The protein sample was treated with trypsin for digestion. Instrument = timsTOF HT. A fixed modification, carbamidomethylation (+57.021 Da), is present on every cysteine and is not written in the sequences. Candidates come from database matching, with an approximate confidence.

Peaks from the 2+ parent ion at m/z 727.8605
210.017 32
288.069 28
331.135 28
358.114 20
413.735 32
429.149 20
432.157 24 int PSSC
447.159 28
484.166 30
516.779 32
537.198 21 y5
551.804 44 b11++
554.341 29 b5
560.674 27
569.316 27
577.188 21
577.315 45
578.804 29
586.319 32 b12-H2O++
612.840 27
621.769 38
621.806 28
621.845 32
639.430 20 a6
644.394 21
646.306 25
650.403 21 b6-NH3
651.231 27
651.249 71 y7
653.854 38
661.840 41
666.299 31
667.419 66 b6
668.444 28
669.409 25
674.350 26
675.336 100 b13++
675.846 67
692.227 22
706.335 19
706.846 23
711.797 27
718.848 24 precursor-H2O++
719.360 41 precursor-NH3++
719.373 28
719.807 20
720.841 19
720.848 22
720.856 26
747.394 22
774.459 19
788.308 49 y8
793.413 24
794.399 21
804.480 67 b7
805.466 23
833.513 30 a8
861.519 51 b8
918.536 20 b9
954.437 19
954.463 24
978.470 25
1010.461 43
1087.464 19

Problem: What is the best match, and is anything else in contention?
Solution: RVLGQLHGGPSSCS
Match probability: 0.99
Also possible: n/a

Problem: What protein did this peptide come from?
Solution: Lysyl endopeptidase (Q7M135, Lysobacter enzymogenes), residues 204 to 217 (not unique: other genes encoding it, 1).

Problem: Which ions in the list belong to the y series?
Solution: y5, y7 and y8.

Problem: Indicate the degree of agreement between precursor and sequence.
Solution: The error is -2.2 ppm relative to the theoretical m/z of 727.8621.

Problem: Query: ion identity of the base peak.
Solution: m/z 675.336 is due to b13++, that is, the first 13 residues (RVLGQLHGGPSSC), charge 2+.